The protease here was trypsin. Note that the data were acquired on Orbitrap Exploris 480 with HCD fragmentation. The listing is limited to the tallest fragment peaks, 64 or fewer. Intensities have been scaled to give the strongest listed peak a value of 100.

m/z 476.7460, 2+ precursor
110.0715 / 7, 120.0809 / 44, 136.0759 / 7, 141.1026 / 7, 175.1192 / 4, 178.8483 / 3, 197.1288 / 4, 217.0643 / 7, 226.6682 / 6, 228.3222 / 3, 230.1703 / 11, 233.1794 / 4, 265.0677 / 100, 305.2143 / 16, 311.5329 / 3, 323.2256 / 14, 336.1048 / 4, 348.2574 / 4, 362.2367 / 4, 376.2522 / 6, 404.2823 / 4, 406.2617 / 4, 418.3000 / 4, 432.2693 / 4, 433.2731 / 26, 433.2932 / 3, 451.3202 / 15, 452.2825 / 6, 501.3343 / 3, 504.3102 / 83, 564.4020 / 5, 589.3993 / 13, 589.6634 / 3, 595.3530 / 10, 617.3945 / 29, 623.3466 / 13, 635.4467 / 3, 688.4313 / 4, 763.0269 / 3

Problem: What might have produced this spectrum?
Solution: [TMTpro]-AGAIAPC[Methylthio] (prob. 95%)

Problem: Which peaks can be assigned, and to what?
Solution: 265.0677 y_2; 305.2143 intact tag; 336.1048 y_3; 348.2574 a_1; 376.2522 b_1; 433.2731 b_2; 504.3102 b_3; 589.3993 a_4; 617.3945 b_4; 688.4313 b_5

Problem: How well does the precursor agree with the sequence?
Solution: The m/z calculates to 476.7494, so the error is -7.1 ppm.

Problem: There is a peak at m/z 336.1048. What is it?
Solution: The annotation at m/z 336.1048 is y_3, which stands for the last 3 residues (APC), charge 1+.

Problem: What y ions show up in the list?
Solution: y2 and y3.